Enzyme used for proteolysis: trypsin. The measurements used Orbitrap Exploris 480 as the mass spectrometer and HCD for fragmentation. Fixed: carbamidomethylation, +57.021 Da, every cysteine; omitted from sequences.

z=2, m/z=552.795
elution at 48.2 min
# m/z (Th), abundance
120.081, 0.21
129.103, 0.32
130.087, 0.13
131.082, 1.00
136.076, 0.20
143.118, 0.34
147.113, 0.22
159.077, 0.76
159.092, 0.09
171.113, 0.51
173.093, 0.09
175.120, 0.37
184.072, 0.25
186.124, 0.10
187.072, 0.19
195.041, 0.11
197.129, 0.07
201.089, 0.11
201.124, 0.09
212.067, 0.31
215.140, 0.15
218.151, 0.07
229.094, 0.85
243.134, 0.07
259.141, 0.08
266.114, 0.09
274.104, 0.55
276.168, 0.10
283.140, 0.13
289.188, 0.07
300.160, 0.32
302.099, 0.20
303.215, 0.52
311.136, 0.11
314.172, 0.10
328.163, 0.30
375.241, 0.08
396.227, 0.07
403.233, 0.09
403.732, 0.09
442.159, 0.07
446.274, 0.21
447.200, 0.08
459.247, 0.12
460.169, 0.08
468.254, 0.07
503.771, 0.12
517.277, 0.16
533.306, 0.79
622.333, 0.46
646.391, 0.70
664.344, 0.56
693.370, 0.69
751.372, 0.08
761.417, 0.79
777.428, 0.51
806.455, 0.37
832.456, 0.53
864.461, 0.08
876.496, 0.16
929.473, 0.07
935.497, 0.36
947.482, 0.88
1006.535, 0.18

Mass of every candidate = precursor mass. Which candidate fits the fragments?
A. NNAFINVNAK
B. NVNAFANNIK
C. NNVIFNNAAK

Candidate C: NNVIFNNAAK. Count the b and y ions that match: 6 for A, 3 for B and 11 for C.

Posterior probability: 99%
Ion assignments: 120.081 (immonium F) | 129.103 (y1-H2O) | 130.087 (y1-NH3) | 147.113 (y1) | 201.124 (y2-NH3) | 212.067 (b2-NH3) | 218.151 (y2) | 229.094 (b2) | 259.141 (y5++) | 289.188 (y3) | 311.136 (b3-NH3) | 328.163 (b3) | 403.233 (y4) | 447.200 (internal FNNA) | 517.277 (y5) | 664.344 (y6) | 777.428 (y7) | 876.496 (y8)